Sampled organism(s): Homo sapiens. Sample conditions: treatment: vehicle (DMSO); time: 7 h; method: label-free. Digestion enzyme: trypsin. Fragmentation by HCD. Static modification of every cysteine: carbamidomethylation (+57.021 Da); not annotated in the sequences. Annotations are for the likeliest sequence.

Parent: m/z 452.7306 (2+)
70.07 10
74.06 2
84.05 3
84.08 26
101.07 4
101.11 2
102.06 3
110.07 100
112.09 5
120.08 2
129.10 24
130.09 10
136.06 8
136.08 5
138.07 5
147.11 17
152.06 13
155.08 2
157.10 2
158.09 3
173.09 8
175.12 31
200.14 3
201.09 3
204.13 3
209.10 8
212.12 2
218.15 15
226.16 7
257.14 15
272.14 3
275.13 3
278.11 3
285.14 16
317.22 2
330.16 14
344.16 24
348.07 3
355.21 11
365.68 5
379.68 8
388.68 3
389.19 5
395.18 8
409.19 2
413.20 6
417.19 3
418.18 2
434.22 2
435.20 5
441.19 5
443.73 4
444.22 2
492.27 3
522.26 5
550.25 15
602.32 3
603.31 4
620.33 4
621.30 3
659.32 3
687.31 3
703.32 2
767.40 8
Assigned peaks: 84.05 immonium Q-NH3; 84.08 immonium K-NH3; 101.07 immonium Q; 101.11 immonium K; 110.07 immonium H; 120.08 immonium F; 129.10 y1-H2O; 130.09 y1-NH3; 147.11 y1; 200.14 y2-H2O; 209.10 internal HA; 218.15 y2; 257.14 a2; 275.13 internal HH; 285.14 b2; 344.16 b5++; 355.21 y3; 379.68 b6++; 395.18 b3-H2O; 413.20 b3; 443.73 prec-H2O++; 492.27 y4; 522.26 a4; 550.25 b4; 603.31 y5-NH3; 620.33 y5; 659.32 a5; 687.31 b5; 767.40 y6
Ranked matches:
1. HFQHHAK (prob. 0.99)
Modifications: none; Elemental formula: C41H57N15O9; Theoretical neutral mass: 903.4464 Da; Precursor error: +0.3 ppm; Intensity explained: 66%; Bonds covered: 6 of 6; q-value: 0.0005; Precursor neutral mass: 903.447 Da; Order taken from the database: none